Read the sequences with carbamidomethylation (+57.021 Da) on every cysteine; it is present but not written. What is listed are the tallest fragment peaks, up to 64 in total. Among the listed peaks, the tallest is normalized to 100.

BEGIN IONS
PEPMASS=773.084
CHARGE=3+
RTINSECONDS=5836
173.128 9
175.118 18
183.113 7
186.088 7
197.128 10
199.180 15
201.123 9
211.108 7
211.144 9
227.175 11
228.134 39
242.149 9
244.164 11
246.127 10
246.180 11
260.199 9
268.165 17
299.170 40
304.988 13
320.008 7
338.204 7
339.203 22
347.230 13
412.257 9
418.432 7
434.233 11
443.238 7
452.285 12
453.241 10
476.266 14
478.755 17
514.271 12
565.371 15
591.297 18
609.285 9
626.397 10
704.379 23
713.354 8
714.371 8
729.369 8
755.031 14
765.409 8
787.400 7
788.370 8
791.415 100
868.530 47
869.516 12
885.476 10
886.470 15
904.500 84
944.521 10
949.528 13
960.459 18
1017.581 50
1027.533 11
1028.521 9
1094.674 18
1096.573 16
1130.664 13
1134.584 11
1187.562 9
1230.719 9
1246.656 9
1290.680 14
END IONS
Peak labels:
246.180 y2
347.230 y3
476.266 y4
591.297 y5
704.379 y6
791.415 y7
904.500 y8
1017.581 y9
1130.664 y10
1290.680 y11
228.134 b2
299.170 b3
412.257 b4
885.476 b9
1027.533 b11
1187.562 b12
211.108 b2-NH3
173.128 int. LS-CO
183.113 int. LS-H2O
186.088 int. NA
199.180 int. LI-CO
201.123 int. LS
227.175 int. LI
Ranked matches:
- INALTAATEAACLILSIDETVK (99%)
Mods: only the fixed ones
Elemental formula: C100H173N25O35S
Monoisotopic mass: 2316.2247 Da
Bond coverage: 14 of 21
Order not fixed by the main ion series: I1-N2, T5-E9, V21-K22

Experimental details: Enzymatic digestion was performed using trypsin. MS2 spectra: HCD, acquired on Q Exactive HF-X.